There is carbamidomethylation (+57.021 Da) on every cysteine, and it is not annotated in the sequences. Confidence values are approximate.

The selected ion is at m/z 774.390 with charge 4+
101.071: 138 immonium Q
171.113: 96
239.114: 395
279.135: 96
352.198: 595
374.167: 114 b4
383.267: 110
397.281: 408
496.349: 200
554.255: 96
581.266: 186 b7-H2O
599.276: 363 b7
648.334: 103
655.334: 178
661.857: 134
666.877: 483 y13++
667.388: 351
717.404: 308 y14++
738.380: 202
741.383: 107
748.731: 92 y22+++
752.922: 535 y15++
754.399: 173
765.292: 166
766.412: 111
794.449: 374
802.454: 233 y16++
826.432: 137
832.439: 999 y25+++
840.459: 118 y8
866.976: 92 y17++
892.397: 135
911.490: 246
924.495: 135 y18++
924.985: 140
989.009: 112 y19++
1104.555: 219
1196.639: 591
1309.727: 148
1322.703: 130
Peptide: SAQSPGAPPGPGLEDEVATPAAPRPGFPAVPR with an M+1 precursor, probability 90%
Modified residues: none; Formula: C137H213N39O43; Calculated monoisotopic mass: 3092.5679 Da; Protein's organism: Homo sapiens

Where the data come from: Material from Homo sapiens was analysed. Digestion protease: trypsin. Fragmentation used: HCD.